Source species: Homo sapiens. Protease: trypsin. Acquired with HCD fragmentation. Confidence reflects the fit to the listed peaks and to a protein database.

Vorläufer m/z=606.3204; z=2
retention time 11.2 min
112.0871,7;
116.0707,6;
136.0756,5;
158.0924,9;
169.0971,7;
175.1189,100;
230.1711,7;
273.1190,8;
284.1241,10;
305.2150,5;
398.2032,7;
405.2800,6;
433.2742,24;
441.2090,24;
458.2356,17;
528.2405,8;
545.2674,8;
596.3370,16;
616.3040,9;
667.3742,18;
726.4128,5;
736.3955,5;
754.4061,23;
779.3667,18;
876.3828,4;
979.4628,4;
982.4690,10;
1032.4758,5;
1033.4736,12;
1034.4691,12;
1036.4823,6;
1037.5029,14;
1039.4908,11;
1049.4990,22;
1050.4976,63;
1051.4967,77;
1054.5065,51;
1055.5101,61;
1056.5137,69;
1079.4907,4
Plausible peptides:
#1 (+304.21)-QYASPADR | 99%
PTMs: a TMTpro tag on the N-terminus; Formula: C46[13C]7H83N13[15N]2O17; Calculated monoisotopic mass: 1210.6267 Da; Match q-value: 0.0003; Protein match: 18S rRNA aminocarboxypropyltransferase (TSR3, Q9UJK0); Location: 104-111; Species: Homo sapiens; Residues the ladder does not order: P5-D7
Labelled peaks:
- 112.09: imm R-NH3
- 136.08: imm Y
- 158.09: y1-NH3
- 169.10: int PA
- 175.12: y1
- 273.12: y2-NH3
- 284.12: int PAD
- 305.22: intact tag
- 405.28: a1
- 433.27: b1
- 441.21: y4-NH3
- 458.24: y4
- 528.24: y5-NH3
- 545.27: y5
- 596.34: b2
- 616.30: y6
- 667.37: b3
- 726.41: a4
- 736.40: b4-H2O
- 754.41: b4
- 779.37: y7